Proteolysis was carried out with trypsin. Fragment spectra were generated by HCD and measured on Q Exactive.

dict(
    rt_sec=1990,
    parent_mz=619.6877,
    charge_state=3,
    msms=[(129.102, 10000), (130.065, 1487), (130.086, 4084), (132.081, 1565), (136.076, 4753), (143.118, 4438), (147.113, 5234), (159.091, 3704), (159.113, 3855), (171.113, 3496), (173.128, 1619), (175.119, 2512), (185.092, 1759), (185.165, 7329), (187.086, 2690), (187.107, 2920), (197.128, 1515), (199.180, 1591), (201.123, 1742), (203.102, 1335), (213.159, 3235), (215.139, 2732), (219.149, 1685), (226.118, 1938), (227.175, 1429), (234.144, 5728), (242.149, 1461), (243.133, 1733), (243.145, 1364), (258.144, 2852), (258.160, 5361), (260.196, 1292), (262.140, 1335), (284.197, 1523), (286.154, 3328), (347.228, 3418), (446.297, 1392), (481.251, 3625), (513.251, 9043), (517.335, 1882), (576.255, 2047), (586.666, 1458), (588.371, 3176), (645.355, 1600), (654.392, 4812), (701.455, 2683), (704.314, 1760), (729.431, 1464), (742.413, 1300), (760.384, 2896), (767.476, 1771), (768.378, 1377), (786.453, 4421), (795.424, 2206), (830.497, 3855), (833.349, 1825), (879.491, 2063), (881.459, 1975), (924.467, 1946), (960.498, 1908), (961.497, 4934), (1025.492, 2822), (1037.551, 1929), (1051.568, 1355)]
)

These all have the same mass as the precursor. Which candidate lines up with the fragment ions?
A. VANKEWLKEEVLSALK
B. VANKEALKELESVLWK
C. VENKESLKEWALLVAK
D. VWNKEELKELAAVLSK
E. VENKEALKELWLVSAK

Which one? D, VWNKEELKELAAVLSK. The b and y ions that match come to 4 for A, 3 for B, 3 for C, 12 for D and 3 for E.

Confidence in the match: firm
Fragment matches: 129.102 y1-18; 130.086 y1-17; 147.113 y1; 159.091 W immonium; 215.139 y4-17^2; 234.144 y2; 242.149 int. AAV; 258.160 a2; 284.197 int. AVL; 286.154 b2; 347.228 y3; 446.297 y4; 517.335 y5; 586.666 y15^3; 588.371 y6; 701.455 y7; 729.431 y13^2; 786.453 y14^2; 830.497 y8; 879.491 y15^2